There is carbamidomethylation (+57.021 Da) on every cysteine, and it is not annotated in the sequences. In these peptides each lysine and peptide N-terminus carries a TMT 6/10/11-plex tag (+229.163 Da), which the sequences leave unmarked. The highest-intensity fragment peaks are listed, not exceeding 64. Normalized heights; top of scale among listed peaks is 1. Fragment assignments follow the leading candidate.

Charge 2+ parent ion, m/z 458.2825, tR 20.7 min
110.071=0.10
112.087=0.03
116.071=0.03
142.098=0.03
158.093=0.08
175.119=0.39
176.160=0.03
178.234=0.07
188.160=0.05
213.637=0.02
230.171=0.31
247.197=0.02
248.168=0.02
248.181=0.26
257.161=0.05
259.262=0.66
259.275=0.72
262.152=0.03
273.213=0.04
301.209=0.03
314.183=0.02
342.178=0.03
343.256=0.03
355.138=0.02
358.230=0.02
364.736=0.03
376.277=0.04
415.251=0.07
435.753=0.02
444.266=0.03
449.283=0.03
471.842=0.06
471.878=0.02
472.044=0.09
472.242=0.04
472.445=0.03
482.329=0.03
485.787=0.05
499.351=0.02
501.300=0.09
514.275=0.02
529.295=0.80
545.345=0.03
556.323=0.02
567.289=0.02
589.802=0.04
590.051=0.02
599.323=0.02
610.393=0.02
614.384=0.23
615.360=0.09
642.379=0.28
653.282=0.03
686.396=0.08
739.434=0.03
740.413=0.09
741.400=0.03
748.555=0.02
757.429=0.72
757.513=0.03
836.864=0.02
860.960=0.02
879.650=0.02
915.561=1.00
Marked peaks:
| m/z | ion |
|---|---|
| 112.09 | Imm-R-NH3 |
| 158.09 | y1-NH3 |
| 175.12 | y1 |
| 230.17 | intact tag |
| 257.16 | y2-NH3 |
| 273.21 | a1 |
| 301.21 | b1 |
| 342.18 | internal GGNI |
| 358.23 | b2 |
| 415.25 | b3 |
| 449.28 | prec-H2O²⁺ |
| 501.30 | a4 |
| 529.30 | b4 |
| 614.38 | a5 |
| 615.36 | y6 |
| 642.38 | b5 |
| 915.56 | prec |
Proposed peptides:
- AGGNIVR: 0.98
Modifications: only the fixed ones | Mass error: +0.4 ppm | Intensity explained: 48% | Backbone bonds with an ion: 6 of 6 | From protein: Putative quinone oxidoreductase YhfP (yhfP, O07615) | Residues the ladder does not order: none

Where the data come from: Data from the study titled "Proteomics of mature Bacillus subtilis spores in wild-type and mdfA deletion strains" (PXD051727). Organism(s): Bacillus subtilis PY79. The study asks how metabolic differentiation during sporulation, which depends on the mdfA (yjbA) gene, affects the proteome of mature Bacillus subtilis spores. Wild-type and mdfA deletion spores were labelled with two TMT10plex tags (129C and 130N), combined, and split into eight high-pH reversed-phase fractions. Protein cleavage by trypsin. Instrument of acquisition: Orbitrap Fusion.